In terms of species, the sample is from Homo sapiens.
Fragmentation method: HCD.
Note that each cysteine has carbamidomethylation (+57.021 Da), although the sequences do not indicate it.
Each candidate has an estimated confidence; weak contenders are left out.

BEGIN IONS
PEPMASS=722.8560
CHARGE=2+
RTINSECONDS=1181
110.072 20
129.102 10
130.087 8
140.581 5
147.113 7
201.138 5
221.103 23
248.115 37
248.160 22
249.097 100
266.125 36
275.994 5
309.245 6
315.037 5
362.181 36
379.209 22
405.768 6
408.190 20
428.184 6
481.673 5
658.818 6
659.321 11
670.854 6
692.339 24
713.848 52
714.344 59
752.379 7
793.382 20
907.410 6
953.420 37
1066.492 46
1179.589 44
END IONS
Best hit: QHILCTGNLCTK, near certain
Elemental formula: C59H101N19O19S2
Calculated monoisotopic mass: 1443.6963 Da
Explained intensity: 88%
Cleavages seen: 9 of 11
Peak identities: 249.097 = b2-NH3 | 714.344 = prec-NH3(2+) | 713.848 = prec-H2O(2+) | 1066.492 = y9 | 1179.589 = y10 | 953.420 = y8 | 248.115 = b2-H2O | 266.125 = b2 | 362.181 = b3-NH3 | 692.339 = y6 | 248.160 = y2 | 379.209 = b3 | 110.072 = Imm-H | 793.382 = y7 | 408.190 = y3 | 129.102 = y1-H2O | 130.087 = y1-NH3 | 147.113 = y1 | 658.818 = y11(2+) | 907.410 = b8-NH3